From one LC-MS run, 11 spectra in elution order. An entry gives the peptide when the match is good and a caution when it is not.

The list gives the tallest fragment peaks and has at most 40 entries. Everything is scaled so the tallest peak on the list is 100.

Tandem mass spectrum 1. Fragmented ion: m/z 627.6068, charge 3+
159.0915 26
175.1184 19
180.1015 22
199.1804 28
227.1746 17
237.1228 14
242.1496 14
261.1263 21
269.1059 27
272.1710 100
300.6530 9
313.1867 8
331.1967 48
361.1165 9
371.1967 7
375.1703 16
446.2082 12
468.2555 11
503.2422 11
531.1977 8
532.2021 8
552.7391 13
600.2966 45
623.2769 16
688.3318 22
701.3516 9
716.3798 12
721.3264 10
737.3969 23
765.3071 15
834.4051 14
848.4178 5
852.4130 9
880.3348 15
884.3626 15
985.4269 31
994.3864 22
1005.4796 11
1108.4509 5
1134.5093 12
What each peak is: y3 331.1967 | y5 503.2422 | y6 600.2966 | y6²⁺ 300.6530 | y7 701.3516 | b6 765.3071 | b7 880.3348 | b8 994.3864 | y3-H2O 313.1867 | a2 237.1228 | W immonium 159.0915
Shortlist:
* TYDRDNDNWTPGDPSK | probable
Molecular formula: C79H113N23O31
Intensity explained: 30%
Bond coverage: 7 of 15
Neutral mass: 1879.799 Da

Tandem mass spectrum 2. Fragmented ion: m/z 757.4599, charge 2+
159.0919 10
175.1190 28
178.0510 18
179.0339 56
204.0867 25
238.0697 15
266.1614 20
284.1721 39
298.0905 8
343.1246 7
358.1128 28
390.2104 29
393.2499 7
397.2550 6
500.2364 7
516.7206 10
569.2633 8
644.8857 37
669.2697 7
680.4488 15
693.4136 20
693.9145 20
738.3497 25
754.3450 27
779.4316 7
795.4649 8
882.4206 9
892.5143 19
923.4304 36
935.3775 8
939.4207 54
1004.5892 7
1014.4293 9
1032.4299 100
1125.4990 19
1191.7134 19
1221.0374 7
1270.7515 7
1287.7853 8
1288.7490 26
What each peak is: y2 284.1721 | y3 397.2550 | y6 680.4488 | y7 795.4649 | y11 1191.7134 | y12 1288.7490 | y12²⁺ 644.8857 | y13²⁺ 693.4136 | b10 1004.5892 | y2-H2O 266.1614 | y12-H2O 1270.7515 | internal PPVV 393.2499 | y13²⁺ M+1 693.9145
Shortlist:
* KPPPVVTN(deam)AVIIHK | confident
Molecular formula: C71H120N18O18
Intensity explained: 28%
Bond coverage: 8 of 13
Neutral mass: 1512.905 Da

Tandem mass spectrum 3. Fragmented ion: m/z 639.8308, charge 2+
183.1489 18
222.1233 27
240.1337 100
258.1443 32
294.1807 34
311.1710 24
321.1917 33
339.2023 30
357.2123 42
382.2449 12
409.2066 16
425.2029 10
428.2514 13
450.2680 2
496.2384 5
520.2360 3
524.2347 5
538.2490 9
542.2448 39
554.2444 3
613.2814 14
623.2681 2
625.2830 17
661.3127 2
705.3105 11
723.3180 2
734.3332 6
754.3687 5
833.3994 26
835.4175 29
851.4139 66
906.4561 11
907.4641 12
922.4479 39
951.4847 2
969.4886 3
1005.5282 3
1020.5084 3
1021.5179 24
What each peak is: y2 294.1807 | y3 409.2066 | y4 538.2490 | y5 625.2830 | y7 851.4139 | y8 922.4479 | y9 1021.5179 | b2 258.1443 | b3 357.2123 | b4 428.2514 | y4-H2O 520.2360 | y7-H2O 833.3994 | b2-H2O 240.1337 | b3-H2O 339.2023 | internal P(ox)LSEDF 705.3105
Shortlist:
* EKVAP(ox)LSEDFK | possible
Neutral mass: 1277.647 Da

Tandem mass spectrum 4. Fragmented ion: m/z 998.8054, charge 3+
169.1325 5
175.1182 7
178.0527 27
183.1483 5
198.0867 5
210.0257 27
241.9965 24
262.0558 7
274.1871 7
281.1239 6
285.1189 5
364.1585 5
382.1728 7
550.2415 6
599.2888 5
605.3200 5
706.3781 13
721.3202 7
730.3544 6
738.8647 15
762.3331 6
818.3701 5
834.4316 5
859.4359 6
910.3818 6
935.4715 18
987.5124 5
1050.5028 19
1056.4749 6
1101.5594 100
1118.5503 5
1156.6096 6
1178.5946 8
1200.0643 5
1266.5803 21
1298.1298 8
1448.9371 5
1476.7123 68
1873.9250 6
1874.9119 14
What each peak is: y1 175.1182 | y2 274.1871 | y5 605.3200 | y6 706.3781 | y7 834.4316 | y8 935.4715 | y9 1050.5028 | y11 1266.5803 | y13 1476.7123 | y13²⁺ 738.8647 | y17 1874.9119 | y22²⁺ 1200.0643 | y24²⁺ 1298.1298 | y13-NH3²⁺ 730.3544 | b4-H2O 285.1189 | b5-H2O 382.1728
Shortlist:
* TGSGPPVGSDQHPN(deam)SVPLSEDTQTTTEVR | likely
* TGSGPPVGSDQ(deam)HPNSVPLSEDTQTTTEVR | unlikely
* TGSGPPVGSDQHPNSVPLSEDTQTTTEVR selected as M+1 | unlikely
Neutral mass: 2993.394 Da

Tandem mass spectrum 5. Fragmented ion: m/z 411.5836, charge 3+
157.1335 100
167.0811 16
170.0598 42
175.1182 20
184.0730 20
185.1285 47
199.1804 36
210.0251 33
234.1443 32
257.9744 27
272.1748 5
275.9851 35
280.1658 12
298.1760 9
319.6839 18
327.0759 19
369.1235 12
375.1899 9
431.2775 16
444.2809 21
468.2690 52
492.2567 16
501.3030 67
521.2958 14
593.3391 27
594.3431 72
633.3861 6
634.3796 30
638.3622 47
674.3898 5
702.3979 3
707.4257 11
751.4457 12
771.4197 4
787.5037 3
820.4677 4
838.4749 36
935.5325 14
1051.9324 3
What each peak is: y2 234.1443 | y4 444.2809 | y5 501.3030 | y6 638.3622 | y6²⁺ 319.6839 | y7 751.4457 | y8 838.4749 | y9 935.5325 | y9²⁺ 468.2690 | b2 185.1285 | y8-H2O 820.4677 | a2 157.1335 | internal LPS-H2O 280.1658 | internal LPS 298.1760 | internal PSLHG 492.2567
Shortlist:
* ALLPSLHGPLSK | confident
Molecular formula: C57H97N15O15
Intensity explained: 51%
Bond coverage: 8 of 11
Neutral mass: 1231.729 Da

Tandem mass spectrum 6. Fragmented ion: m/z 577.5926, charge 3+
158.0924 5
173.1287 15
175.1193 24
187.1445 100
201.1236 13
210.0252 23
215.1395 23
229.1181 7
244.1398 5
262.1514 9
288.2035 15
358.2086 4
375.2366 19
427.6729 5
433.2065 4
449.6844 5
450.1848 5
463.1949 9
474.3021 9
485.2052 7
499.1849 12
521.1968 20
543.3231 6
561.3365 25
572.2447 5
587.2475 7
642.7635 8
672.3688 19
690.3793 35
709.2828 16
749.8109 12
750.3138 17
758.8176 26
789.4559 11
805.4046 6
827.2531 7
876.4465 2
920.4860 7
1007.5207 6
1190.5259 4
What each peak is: y1 175.1193 | y2 262.1514 | y3 375.2366 | y4 474.3021 | y5 561.3365 | y6 690.3793 | y7 805.4046 | y8 876.4465 | y12²⁺ 709.2828 | y13²⁺ 758.8176 | b2 215.1395 | y1-NH3 158.0924 | y2-H2O 244.1398 | y3-NH3 358.2086 | y5-H2O 543.3231 | y6-H2O 672.3688 | y13-H2O²⁺ 749.8109 | a2 187.1445 | internal LS-CO 173.1287 | internal LS 201.1236 | internal EV 229.1181 | y13-H2O²⁺ M+1 750.3138
Shortlist:
* TLVDEVC(cam)ADESVLSR with a calcium ion in place of two protons (+37.947 Da); the site is not settled | probable
Neutral mass: 1729.756 Da

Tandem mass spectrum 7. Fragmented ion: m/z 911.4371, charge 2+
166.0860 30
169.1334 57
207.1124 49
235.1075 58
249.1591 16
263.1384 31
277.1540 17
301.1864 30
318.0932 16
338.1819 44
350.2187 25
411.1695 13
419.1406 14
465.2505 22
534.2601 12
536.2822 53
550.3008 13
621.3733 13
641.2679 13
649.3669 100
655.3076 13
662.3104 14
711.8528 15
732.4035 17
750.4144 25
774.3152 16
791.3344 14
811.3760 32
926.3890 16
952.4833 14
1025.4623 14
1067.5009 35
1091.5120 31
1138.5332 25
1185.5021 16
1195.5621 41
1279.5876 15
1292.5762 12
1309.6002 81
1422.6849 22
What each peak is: y1 166.0860 | b3 350.2187 | b4 465.2505 | b5 536.2822 | b6 649.3669 | b7 750.4144 | b9 952.4833 | b10 1067.5009 | b10²⁺ 534.2601 | b11 1138.5332 | b12 1195.5621 | b13 1309.6002 | b13²⁺ 655.3076 | b14 1422.6849 | b14²⁺ 711.8528 | b7-H2O 732.4035 | b13-NH3 1292.5762 | a6 621.3733 | internal YA-CO 207.1124 | internal YA 235.1075 | internal IY-CO 249.1591 | internal IY 277.1540 | internal SDD 318.0932 | internal TSDD 419.1406
Shortlist:
* VHLDAITSDDAGNIYAF | confident
Molecular formula: C81H120N20O28
Intensity explained: 66%
Bond coverage: 12 of 16
Neutral mass: 1820.860 Da

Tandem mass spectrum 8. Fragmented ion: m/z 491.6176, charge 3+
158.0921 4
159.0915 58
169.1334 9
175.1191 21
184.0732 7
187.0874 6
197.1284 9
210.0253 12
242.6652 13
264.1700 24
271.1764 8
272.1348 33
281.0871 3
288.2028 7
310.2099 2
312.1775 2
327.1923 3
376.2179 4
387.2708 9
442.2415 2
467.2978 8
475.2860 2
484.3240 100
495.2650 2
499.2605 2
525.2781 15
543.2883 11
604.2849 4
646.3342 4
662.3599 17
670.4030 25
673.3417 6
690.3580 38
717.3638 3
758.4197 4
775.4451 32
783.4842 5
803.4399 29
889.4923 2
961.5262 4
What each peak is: y1 175.1191 | y2 288.2028 | y3 387.2708 | y4 484.3240 | y4²⁺ 242.6652 | y5 670.4030 | y6 783.4842 | b2 272.1348 | b4 442.2415 | b5 543.2883 | b6 690.3580 | b7 803.4399 | b8²⁺ 495.2650 | y1-NH3 158.0921 | y2-NH3 271.1764 | y4-NH3 467.2978 | y5-NH3²⁺ 327.1923 | b5-H2O 525.2781 | a6 662.3599 | a7 775.4451 | internal PV-CO 169.1334 | internal PV 197.1284 | internal PVL 310.2099 | W immonium 159.0915
Shortlist:
* RN(deam)GITFLWPVLR | probable
Molecular formula: C70H109N19O16
Intensity explained: 84%
Bond coverage: 9 of 11
Neutral mass: 1471.831 Da

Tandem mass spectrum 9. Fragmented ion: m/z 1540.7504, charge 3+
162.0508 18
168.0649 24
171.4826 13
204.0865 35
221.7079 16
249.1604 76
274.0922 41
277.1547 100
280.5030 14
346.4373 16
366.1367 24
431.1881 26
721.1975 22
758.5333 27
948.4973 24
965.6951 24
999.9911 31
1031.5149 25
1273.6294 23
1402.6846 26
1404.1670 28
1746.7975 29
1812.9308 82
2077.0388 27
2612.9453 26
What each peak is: y11 1273.6294 | y12 1402.6846 | y16 1812.9308 | b2 277.1547 | b8 948.4973 | a2 249.1604
Shortlist:
* LYLQPGFEPKPEFVHQSQDAYDSEPVTLEGLAEVNEWVEK selected as M+2 | possible
Neutral mass: 4619.229 Da (M+2 peak)

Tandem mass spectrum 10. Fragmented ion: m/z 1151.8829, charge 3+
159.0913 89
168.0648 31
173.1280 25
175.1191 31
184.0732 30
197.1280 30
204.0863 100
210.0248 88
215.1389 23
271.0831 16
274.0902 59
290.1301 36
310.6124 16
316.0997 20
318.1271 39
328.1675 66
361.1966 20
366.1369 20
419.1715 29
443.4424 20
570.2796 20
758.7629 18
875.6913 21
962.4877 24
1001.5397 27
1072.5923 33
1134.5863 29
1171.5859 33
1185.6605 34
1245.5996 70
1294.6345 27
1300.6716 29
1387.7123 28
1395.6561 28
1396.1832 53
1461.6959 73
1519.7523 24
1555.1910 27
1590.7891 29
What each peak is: y1 175.1191 | y8 1001.5397 | y9 1072.5923 | y10 1185.6605 | y11 1300.6716 | y12 1387.7123 | y22²⁺ 1245.5996 | y25²⁺ 1396.1832 | y26²⁺ 1461.6959 | b2 215.1389 | b2-H2O 197.1280 | b3-H2O 328.1675 | internal MW-CO 290.1301 | internal MW 318.1271 | W immonium 159.0913
Shortlist:
* LTMWMSDVFS(fo)EAISTHAMSDIAQQIEEAKR | unlikely
* LTMWMSDVFSEAIS(fo)THAMSDIAQQIEEAKR | unlikely
Neutral mass: 3452.627 Da

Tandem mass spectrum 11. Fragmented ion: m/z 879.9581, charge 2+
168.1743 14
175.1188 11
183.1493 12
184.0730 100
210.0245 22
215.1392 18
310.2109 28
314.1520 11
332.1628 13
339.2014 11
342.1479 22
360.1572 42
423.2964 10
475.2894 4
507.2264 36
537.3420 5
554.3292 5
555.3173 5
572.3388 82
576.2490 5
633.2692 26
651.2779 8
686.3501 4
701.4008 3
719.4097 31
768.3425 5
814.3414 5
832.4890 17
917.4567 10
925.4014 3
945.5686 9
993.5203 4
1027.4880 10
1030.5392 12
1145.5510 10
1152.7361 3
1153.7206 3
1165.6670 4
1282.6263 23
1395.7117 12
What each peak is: y4 475.2894 | y5 572.3388 | y6 719.4097 | y7 832.4890 | y8 945.5686 | y10 1165.6670 | b3 360.1572 | b4 507.2264 | b6 651.2779 | b7 814.3414 | y5-H2O 554.3292 | y5-NH3 555.3173 | y6-H2O 701.4008 | b3-H2O 342.1479 | b5-H2O 576.2490 | b6-H2O 633.2692 | a3 332.1628
Shortlist:
* (fo)-ISMFSGYLLFPINTK | probable
Molecular formula: C84H127N17O22S
Intensity explained: 48%
Bond coverage: 9 of 14
Neutral mass: 1757.902 Da

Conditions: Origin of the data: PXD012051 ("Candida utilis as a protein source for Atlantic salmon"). The biological source of the sample is Salmo salar. Sample conditions: material: blood plasma. Protein cleavage by trypsin. What were the spectra measured on? Q Exactive.